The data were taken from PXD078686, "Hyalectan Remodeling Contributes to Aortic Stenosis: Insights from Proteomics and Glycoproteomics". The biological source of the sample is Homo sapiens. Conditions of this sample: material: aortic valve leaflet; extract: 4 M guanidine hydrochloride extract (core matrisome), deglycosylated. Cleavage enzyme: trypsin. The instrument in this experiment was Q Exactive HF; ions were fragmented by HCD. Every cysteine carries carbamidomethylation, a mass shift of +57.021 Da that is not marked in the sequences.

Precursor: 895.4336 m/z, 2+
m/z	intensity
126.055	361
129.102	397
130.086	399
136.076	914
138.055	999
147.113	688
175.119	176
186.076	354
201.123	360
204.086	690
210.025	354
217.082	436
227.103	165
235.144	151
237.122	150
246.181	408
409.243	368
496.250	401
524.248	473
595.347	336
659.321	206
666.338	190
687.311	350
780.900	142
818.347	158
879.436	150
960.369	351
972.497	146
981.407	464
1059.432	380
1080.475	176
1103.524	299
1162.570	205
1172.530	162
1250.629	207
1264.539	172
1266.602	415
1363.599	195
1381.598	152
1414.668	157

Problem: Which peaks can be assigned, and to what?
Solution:
147.11: y1
246.18: y2
409.24: y3
595.35: y5
972.50: y8
1103.52: y9
1266.60: y10
217.08: b2
524.25: b5
687.31: b6
818.35: b7
981.41: b8
1080.48: b9
1381.60: b12
129.10: y1-H2O
130.09: y1-NH3
1264.54: b11-H2O
1363.60: b12-H2O
496.25: a5
136.08: Y immonium

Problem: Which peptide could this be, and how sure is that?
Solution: SELGHYMYVDSVYVK, 0.90

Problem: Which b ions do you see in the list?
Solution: b2, b5, b6, b7, b8, b9 and b12.

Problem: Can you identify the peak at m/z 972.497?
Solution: The ion y8 gives the peak at m/z 972.497; it corresponds to the last 8 residues (YVDSVYVK), charge 1+.

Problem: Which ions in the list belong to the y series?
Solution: y1, y2, y3, y5, y8, y9 and y10.